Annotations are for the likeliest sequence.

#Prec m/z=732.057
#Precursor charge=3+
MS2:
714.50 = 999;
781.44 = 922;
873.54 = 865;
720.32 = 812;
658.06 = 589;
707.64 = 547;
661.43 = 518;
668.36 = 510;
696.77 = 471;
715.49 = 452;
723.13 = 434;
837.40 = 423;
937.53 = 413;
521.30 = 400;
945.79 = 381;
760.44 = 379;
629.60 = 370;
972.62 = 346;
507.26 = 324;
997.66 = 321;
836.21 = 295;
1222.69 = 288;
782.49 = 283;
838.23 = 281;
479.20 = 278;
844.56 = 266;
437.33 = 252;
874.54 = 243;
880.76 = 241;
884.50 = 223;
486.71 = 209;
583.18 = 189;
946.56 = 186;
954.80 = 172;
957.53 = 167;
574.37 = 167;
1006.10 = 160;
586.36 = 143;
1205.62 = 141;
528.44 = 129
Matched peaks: y5 521.30 | y6 668.36 | y7 781.44 | y9 937.53 | y11^2 583.18 | y12 1222.69 | y13^2 661.43 | y17^2 844.56 | y19^2 954.80 | b4 507.26 | b7 760.44 | b8 873.54 | b8^2 437.33 | b9 972.62 | b12^2 629.60 | b13^2 658.06 | b14^2 707.64 | b16^2 837.40 | b18^2 945.79 | y11-18^2 574.37 | y12-17 1205.62 | b5-18 586.36 | y7+i 782.49 | b8+i 874.54
Proposed sequence: (+26.02)-IFGYPVGIVGNNGVLFSESAK (prob. 65%); or anything else (prob. 35%)

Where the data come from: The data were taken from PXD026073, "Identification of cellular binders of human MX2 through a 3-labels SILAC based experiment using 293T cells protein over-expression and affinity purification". Taxonomy: Homo sapiens. Sample details: strain: 293T; material: cell lysate; extract: streptavidin affinity purification. Digestion enzyme: trypsin. The measurements were made on LTQ Orbitrap Velos. MS2 resolution: low (0.5 m/z tolerance).